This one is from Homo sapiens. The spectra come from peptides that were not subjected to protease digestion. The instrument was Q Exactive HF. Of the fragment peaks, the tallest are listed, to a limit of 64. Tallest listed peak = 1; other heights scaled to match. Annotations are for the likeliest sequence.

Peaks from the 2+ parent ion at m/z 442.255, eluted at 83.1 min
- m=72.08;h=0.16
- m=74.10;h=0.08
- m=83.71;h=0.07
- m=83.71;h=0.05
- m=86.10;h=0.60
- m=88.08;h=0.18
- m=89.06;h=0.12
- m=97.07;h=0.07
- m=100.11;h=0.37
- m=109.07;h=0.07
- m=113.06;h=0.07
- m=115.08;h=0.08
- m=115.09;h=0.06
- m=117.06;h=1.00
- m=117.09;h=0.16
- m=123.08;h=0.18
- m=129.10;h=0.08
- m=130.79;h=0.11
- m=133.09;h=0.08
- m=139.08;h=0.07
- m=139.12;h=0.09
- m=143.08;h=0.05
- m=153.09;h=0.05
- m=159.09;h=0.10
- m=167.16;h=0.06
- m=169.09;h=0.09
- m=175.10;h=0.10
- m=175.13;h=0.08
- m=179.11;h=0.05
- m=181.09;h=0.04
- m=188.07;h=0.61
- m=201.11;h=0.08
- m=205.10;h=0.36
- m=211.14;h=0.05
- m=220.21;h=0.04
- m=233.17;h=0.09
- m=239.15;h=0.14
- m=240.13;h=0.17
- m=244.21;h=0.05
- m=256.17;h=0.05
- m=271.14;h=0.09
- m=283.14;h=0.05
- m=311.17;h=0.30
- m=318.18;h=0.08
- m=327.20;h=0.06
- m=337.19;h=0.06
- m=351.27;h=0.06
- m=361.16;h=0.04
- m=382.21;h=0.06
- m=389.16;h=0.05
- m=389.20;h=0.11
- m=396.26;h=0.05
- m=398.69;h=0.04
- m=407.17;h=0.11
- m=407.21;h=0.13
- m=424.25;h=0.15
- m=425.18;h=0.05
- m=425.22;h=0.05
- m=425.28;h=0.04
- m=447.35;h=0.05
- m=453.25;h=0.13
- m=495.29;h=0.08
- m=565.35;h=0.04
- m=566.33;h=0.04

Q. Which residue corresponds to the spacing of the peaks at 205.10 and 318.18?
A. Here the gap is 113.08, a match for leucine or isoleucine (L/I) with its residue mass of 113.08.

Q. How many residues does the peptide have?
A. Peptide length = 9 residues.

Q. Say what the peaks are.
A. 205.10: y1, 318.18: y2, 143.08: b2, 256.17: b3, 424.25: b5, 495.29: b6, 566.33: b7, 115.09: a2, 396.26: a5, 86.10: immonium L/I, 159.09: immonium W

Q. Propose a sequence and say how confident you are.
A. AALPAAALW
How sure: very high, 99%
Could also be: none in contention